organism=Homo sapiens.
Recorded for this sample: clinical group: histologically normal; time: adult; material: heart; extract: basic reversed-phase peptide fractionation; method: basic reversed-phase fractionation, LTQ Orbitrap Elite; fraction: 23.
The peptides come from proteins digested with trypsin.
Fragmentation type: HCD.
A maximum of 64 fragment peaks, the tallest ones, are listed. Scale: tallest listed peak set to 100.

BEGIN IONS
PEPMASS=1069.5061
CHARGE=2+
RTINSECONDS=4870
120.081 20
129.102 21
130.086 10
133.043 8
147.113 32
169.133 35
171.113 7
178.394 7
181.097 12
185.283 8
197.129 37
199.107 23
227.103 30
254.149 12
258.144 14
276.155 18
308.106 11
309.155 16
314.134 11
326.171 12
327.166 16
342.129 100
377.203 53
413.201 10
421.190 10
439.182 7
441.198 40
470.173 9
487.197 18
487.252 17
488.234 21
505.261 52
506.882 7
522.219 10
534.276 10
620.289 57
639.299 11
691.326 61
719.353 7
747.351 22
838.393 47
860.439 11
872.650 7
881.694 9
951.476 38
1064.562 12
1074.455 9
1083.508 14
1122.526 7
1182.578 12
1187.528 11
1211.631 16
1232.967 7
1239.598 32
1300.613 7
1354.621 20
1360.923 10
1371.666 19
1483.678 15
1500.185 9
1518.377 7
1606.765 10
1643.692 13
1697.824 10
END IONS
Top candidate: VPEDPTQC(cam)FLLFAN(deam)QTEK [high]
Modifications: carbamidomethylation on C8 and deamidation on N14
Monoisotopic mass: 2137.0038 Da
Bonds covered: 15 of 17
Neutral mass: 2136.998 Da
Peak assignments: int. PED at 342.13, y6 at 691.33, y5 at 620.29, y3 at 377.20, y4 at 505.26, y7 at 838.39, b4 at 441.20, y8 at 951.48, b2 at 197.13, a2 at 169.13, y1 at 147.11, int. PE at 227.10, int. PT at 199.11, int. PTQC(cam)FL at 747.35, y4-NH3 at 488.23, y1-H2O at 129.10, Imm-F at 120.08, y11 at 1371.67, int. PTQC(cam) at 487.20, y2 at 276.16, y4-H2O at 487.25, int. PTQ-H2O at 309.16, int. PTQ at 327.17, y10 at 1211.63, y2-H2O at 258.14, b3 at 326.17, y9 at 1064.56, int. PT-H2O at 181.10, int. DPT at 314.13, int. C(cam)F at 308.11, b6 at 639.30, int. C(cam)FLL at 534.28, y14 at 1697.82, int. C(cam)FL at 421.19, y1-NH3 at 130.09, a4 at 413.20, b9 at 1074.46, Imm-C(cam) at 133.04, int. PEDP at 439.18, int. PT-CO at 171.11, b11 at 1300.61